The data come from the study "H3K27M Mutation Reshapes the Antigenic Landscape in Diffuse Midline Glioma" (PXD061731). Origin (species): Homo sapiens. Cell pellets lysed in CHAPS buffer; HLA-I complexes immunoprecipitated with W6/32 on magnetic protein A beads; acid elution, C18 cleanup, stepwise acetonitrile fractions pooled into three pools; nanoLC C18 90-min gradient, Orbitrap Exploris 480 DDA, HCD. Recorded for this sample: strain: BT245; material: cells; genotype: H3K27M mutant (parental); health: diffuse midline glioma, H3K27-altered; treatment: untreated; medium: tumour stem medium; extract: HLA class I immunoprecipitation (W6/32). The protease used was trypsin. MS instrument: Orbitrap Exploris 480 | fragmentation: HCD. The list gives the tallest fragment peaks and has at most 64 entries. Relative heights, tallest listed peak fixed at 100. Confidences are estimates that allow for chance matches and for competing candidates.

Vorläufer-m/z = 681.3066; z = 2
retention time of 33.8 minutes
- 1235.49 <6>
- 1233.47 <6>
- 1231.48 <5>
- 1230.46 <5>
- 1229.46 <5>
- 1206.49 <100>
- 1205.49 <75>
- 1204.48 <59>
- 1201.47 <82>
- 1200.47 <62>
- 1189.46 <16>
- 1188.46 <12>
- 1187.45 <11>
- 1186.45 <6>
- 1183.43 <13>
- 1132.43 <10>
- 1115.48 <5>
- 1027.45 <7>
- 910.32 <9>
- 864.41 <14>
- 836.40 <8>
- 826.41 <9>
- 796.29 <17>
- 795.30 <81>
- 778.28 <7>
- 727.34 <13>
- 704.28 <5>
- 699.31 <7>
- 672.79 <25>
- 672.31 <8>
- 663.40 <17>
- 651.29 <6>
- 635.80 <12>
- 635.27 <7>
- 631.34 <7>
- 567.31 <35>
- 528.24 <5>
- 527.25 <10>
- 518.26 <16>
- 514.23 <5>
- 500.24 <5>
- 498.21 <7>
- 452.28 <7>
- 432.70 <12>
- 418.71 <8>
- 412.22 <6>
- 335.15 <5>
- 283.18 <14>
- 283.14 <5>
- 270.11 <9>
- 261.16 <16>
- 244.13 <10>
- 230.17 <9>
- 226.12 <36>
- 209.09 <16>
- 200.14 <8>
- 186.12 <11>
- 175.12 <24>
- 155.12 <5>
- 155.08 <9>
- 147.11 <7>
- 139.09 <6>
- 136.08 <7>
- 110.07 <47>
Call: [TMTpro]-FDC[Carbamidomethyl]HYC[Carbamidomethyl]R
Certainty: 99%
Modified residues: a TMTpro tag on the N-terminus, carbamidomethylation on C3 and carbamidomethylation on C6; Molecular formula: C52[13C]7H85N15[15N]2O16S2; Theoretical neutral mass: 1360.5977 Da; Intensity explained: 31%; From protein: Four and a half LIM domains protein 1 (FHL1, Q13642); Residues: 5-11; Protein's organism: Homo sapiens
Fragment matches:
imm. H 110.07
imm. Y 136.08
y(1) 175.12
y(2) 335.15
b(4) 2+ 432.70
b(1) 452.28
y(3) 498.21
b(5) 2+ 514.23
b(2) 567.31
y(4) 635.27
precursor-H2O 2+ 672.31
precursor-NH3 2+ 672.79
b(3) 727.34
y(5)-NH3 778.28
y(5) 795.30
y(5) isotope 796.29
a(4) 836.40
b(4) 864.41
y(6) 910.32
b(5) 1027.45